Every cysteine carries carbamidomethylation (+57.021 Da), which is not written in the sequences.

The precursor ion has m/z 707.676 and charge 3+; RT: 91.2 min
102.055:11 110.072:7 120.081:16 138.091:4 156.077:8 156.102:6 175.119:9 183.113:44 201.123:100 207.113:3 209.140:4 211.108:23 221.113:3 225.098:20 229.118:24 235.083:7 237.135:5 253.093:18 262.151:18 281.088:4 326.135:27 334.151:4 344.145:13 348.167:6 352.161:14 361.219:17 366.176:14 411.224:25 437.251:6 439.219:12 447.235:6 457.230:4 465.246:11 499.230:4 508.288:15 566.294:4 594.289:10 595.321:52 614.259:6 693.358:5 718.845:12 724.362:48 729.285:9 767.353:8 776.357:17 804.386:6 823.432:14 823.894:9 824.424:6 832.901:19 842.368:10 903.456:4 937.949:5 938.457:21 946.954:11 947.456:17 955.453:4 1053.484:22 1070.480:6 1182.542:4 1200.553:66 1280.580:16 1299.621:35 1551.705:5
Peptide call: EVDILN(+0.98)HVFDDVESFVSR (0.99)
PTMs: deamidation on N6
Molecular formula: C94H141N23O33
Theoretical neutral mass: 2120.0062 Da
Bonds covered: 16 of 17
Source protein: Epidermal growth factor receptor kinase substrate 8-like protein 1 (EPS8L1, Q8TE68)
Measured neutral mass: 2120.006 Da
Order not fixed by the main ion series: E1-V2
Fragment assignments: a2 = 201.12, y10 = 1200.55, y5 = 595.32, y6 = 724.36, y11 = 1299.62, b3-H2O = 326.14, b2 = 229.12, b2-H2O = 211.11, y9 = 1053.48, y8 = 938.46, int N(+0.98)H-CO = 225.10, y14^2 = 832.90, y2 = 262.15, int N(+0.98)H = 253.09, y16^2 isotope = 947.46, y3 = 361.22, y13^2 = 776.36, b11-H2O = 1280.58, imm. F = 120.08, y4 = 508.29, int N(+0.98)HV = 352.16, y7 = 823.43, int LN(+0.98)H = 366.18, b3 = 344.15, b4-H2O = 439.22, y12^2 = 718.85, int LN(+0.98)HV = 465.25, y16^2 = 946.95, a1 = 102.06, y14-H2O^2 = 823.89, y1 = 175.12, y13-H2O^2 = 767.35, imm. H = 110.07, b7-H2O = 804.39, int HV = 237.14, y16-H2O^2 = 937.95, y13 = 1551.71, b8-H2O = 903.46, int N(+0.98)HVF = 499.23, int HV-CO = 209.14, y10-H2O = 1182.54, b4 = 457.23

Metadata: The analysed material came from Homo sapiens. Sample conditions: material: saliva; clinical group: healthy; fraction: 4. Peptides were generated by digestion with trypsin. The fragmentation method was HCD.